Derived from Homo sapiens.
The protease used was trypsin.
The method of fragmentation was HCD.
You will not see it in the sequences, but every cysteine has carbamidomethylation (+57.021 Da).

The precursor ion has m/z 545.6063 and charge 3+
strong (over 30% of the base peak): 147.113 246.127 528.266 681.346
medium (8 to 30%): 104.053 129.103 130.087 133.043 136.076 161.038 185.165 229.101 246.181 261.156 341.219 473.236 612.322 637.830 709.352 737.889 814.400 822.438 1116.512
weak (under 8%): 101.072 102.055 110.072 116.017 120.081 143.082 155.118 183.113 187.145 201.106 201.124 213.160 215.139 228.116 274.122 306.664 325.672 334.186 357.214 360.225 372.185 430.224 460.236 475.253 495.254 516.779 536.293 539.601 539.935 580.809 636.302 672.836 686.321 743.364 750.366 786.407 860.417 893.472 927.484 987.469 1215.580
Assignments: 147.113: y1, 246.181: y2, 460.236: y7++, 516.779: y8++, 580.809: y9++, 637.830: y10++, 681.346: y11++, 737.889: y12++, 274.122: b2, 129.103: y1-H2O, 130.087: y1-NH3, 357.214: y3-H2O, 672.836: y11-NH3++, 133.043: a1, 246.127: a2, 539.601: p-H2O+++, 183.113: internal-IS-H2O, 201.124: internal-IS, 101.072: immonium Q, 102.055: immonium E, 104.053: immonium M, 539.935: p-H2O+++ 13C
Plausible peptides:
- CISNQIRQMEEVK [secure]
Mass error: +3.3 ppm; Share of listed intensity explained: 54%; Protein match: Exocyst complex component 1 (EXOC1, Q9NV70); Measured neutral mass: 1633.797 Da; Order not fixed by the main ion series: R7-E11